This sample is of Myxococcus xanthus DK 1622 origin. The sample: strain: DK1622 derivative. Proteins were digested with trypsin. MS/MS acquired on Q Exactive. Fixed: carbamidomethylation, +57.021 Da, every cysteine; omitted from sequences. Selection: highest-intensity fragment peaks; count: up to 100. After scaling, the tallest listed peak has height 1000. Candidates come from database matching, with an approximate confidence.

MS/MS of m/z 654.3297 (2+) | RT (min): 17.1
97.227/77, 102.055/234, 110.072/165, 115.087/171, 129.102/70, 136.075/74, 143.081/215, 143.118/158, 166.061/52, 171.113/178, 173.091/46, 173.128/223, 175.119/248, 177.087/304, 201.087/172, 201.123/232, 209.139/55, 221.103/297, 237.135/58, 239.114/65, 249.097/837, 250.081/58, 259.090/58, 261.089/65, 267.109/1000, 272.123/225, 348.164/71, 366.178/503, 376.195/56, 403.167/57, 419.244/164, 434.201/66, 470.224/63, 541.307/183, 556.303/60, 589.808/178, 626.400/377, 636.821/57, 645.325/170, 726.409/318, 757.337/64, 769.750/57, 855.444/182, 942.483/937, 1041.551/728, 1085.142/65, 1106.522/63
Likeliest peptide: EHVSEAVHMLR
Confidence: 99%
Monoisotopic mass: 1306.6452 Da
Precursor error: -0.3 ppm
Cleavages seen: 8 of 10
From protein: Encapsulin nanocompartment cargo protein EncB (encB, Q1D6H3)
Protein positions: 54-64
Taxon: Myxococcus xanthus
Neutral mass: 1306.645 Da
Residues whose order the peaks leave open: A6-V7, M9-L10
Marked peaks: 267.109 [b2]; 942.483 [y8]; 249.097 [b2-18]; 1041.551 [y9]; 366.178 [b3]; 726.409 [y6]; 175.119 [y1]; 102.055 [a1]; 855.444 [y7]; 589.808 [y10^2]; 171.113 [int. AV]; 201.087 [int. EA]; 645.325 [precursor-18^2]; 110.072 [imm. H]; 419.244 [y3]; 143.118 [int. AV-28]; 348.164 [b3-18]; 239.114 [a2]; 556.303 [y4]; 237.135 [int. HV]; 209.139 [int. HV-28]; 173.091 [int. EA-28]